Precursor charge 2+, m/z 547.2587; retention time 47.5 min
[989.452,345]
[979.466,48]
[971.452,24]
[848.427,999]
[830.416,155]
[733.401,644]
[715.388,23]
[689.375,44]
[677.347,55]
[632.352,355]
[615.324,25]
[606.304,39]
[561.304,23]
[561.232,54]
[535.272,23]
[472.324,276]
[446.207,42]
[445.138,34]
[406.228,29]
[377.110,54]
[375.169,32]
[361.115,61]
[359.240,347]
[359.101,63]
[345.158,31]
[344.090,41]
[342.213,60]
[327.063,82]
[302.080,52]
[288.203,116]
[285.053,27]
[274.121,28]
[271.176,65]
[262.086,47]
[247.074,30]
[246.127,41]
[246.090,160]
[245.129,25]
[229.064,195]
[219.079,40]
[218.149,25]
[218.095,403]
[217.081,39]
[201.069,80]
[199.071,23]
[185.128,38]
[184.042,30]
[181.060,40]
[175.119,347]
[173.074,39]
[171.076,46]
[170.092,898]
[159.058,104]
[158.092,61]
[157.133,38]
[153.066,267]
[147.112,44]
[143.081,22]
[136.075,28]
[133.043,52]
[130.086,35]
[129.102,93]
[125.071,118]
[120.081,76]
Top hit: NMDTC(+57.02)IAIR (99%)
Mods: carbamidomethylation on C5; Monoisotopic mass: 1092.5056 Da; Error: -2.5 ppm; Explained intensity: 64%; Backbone bonds with an ion: 8 of 8; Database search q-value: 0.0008; Precursor neutral mass: 1092.503 Da
Peak assignments: 133.043 [Imm-C(cam)] | 157.133 [internal IA-CO] | 158.092 [y1-NH3] | 175.119 [y1] | 185.128 [internal IA] | 199.071 [internal DT-H2O] | 217.081 [internal DT] | 218.095 [a2] | 219.079 [internal MD-CO] | 229.064 [b2-NH3] | 246.090 [b2] | 246.127 [internal C(+57.02)I-CO] | 247.074 [internal MD] | 262.086 [internal TC(+57.02)] | 271.176 [y2-NH3] | 274.121 [internal C(+57.02)I] | 288.203 [y2] | 342.213 [y3-NH3] | 344.090 [b3-NH3] | 345.158 [internal C(+57.02)IA] | 359.101 [internal DTC(+57.02)-H2O] | 359.240 [y3] | 361.115 [b3] | 375.169 [internal TC(+57.02)I] | 377.110 [internal DTC(+57.02)] | 445.138 [b4-NH3] | 446.207 [internal TC(+57.02)IA] | 472.324 [y4] | 615.324 [y5-NH3] | 632.352 [y5] | 715.388 [y6-H2O] | 733.401 [y6] | 830.416 [y7-H2O] | 848.427 [y7] | 979.466 [y8]

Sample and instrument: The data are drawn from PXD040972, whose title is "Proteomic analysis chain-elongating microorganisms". Sample details: organism: Clostridium kluyveri-dominated enrichment culture; material: cell pellet; medium: mineral medium. Cleaved with trypsin. Which instrument and fragmentation? Q Exactive and HCD.